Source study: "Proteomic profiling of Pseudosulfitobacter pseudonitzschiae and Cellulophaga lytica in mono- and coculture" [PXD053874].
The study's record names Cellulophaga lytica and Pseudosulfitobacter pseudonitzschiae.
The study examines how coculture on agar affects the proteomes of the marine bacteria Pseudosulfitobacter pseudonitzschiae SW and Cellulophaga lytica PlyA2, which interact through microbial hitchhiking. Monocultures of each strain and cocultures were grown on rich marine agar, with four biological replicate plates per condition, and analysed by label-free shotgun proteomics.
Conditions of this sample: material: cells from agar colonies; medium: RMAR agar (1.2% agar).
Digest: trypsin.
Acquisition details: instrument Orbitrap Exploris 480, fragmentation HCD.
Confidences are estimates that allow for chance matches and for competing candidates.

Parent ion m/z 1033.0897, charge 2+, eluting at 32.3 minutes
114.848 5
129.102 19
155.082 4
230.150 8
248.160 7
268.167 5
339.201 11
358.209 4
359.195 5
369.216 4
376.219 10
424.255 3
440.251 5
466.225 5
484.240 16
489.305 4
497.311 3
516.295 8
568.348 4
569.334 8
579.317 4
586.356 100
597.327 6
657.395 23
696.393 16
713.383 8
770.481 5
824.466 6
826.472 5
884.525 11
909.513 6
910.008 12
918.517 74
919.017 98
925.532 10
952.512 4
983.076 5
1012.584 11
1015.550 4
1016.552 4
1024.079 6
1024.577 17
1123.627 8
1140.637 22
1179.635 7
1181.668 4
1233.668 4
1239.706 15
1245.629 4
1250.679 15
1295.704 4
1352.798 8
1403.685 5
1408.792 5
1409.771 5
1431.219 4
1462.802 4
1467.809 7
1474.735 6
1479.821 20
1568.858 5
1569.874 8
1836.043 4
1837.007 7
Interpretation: TKPGLTDLVQQNLAPLQTK
Confidence: confident
Modified residues: none | Chemical formula: C91H157N25O29 | Matched intensity: 86% | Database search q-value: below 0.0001 | From protein: Mammalian cell entry related domain protein (Celly_2603, F0R9S5) | Residues: 130-148 | Taxon: Cellulophaga lytica | Order not shown by the fragments: T1-K2, P3-L5, T18-K19
Ions assigned: 248.160: y2 +TK, 376.219: y3 +Q, 489.305: y4 +L, 586.356: y5 +P, 657.395: y6 +A, 770.481: y7 +L, 884.525: y8 +N, 1012.584: y9 +Q, 1140.637: y10 +Q, 1239.706: y11 +V, 1352.798: y12 +L, 1467.809: y13 +D, 1568.858: y14 +T, 1836.043: y17 +PGL, 918.517: y17^2+, 230.150: b2 +TK, 497.311: b5 +PGL, 713.383: b7 +TD, 826.472: b8 +L, 925.532: b9 +V, 1181.668: b11 +QQ, 1295.704: b12 +N, 1408.792: b13 +L, 1479.821: b14 +A, 909.513: b17^2+ +PLQ, 129.102: y1-H2O, 358.209: y3-H2O, 359.195: y3-NH3, 568.348: y5-H2O, 569.334: y5-NH3, 1123.627: y10-NH3, 910.008: y17-NH3^2+, 696.393: b13-NH3^2+, 1462.802: b14-NH3, 1024.079: parent-H2O^2+, 1024.577: parent-NH3^2+, 155.082: internal-PG, 268.167: internal-PGL, 339.201: internal-PLQ, 369.216: internal-PGLT, 440.251: internal-PLQT, 484.240: internal-PGLTD, 597.327: internal-PGLTDL, 919.017: y17^2+ isotope, 1569.874: y14 isotope